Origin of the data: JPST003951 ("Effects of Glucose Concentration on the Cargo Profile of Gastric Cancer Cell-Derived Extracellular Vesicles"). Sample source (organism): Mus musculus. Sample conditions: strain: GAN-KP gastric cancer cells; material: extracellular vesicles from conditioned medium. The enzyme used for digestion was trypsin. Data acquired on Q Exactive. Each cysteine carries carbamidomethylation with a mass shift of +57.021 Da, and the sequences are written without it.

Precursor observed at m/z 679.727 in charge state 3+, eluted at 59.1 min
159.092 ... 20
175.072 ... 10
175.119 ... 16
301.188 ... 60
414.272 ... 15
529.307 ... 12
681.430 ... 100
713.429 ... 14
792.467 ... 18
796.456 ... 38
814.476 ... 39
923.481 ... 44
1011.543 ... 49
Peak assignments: 301.188 -> y3+ +GPK, 414.272 -> y4+ +L, 681.430 -> y7+ +PGL, 1011.543 -> y10+ +SDQ, 529.307 -> b5+, 713.429 -> b7+ +LA, 814.476 -> b8+ +T, 792.467 -> y8-NH3+, 796.456 -> b8-H2O+
ID: SALKELATVLSDQPGLLGPK (prob. 0.90)
Elemental formula: C91H157N23O29
Matched intensity: 79%
Cleavages seen: 7 of 19
Protein match: Nck-associated protein 1 (Nckap1, P28660)
Residues the ladder does not order: S1-E5, L6-A7, V9-L10, S11-Q13, P14-L16, G18-K20